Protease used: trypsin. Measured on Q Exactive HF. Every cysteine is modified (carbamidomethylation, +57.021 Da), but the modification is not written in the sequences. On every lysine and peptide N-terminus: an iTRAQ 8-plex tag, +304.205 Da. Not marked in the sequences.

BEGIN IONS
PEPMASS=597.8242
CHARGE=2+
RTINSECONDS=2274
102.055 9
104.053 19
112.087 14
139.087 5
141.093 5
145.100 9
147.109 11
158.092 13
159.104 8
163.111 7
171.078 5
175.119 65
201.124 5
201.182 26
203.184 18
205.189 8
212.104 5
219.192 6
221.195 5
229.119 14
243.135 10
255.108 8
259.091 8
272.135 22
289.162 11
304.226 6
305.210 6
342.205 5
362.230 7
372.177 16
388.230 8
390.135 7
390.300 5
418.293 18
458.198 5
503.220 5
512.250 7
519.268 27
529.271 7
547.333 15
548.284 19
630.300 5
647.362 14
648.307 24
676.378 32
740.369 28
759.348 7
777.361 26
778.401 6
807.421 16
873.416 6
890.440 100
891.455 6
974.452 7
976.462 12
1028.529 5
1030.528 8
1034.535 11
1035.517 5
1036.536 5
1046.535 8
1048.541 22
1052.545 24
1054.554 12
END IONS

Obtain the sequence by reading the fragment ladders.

In neutral form, the 2+ precursor at m/z 597.8242 has a mass of 1193.634 Da.

Reading the y ions from the C-terminus, with water plus a proton (19.018) as the start:
y1 175.119: +156.101 = R
y2 289.162: +114.043 = N
y3 388.230: +99.068 = V
y4 519.268: +131.038 = M
y5 648.307: +129.039 = E
y6 777.361: +129.054 = E
Step from the last y ion to MH+: 417.28 = L/I with the terminal +304.21

b series from the N-terminal end, starting value H+ (1.007):
b1 418.293: +417.286 = L/I with the terminal +304.21
b2 547.333: +129.040 = E
b3 676.378: +129.045 = E
b4 807.421: +131.043 = M
From the final b ion to the full peptide (MH+, water subtracted): 369.21 = an open gap

LEEMVNR is the matched peptide, and its calculated mass is 1193.638 Da. Note that the steps do not separate L from I.

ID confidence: near certain, 99%
Peak labels:
| m/z | ion |
|---|---|
| 102.055 | immonium E |
| 104.053 | immonium M |
| 112.087 | immonium R-NH3 |
| 158.092 | y1-NH3 |
| 175.119 | y1 |
| 272.135 | y2-NH3 |
| 289.162 | y2 |
| 305.210 | whole tag |
| 388.230 | y3 |
| 390.135 | internal-EEM |
| 390.300 | a1 |
| 418.293 | b1 |
| 519.268 | y4 |
| 547.333 | b2 |
| 630.300 | y5-H2O |
| 648.307 | y5 |
| 676.378 | b3 |
| 759.348 | y6-H2O |
| 777.361 | y6 |
| 807.421 | b4 |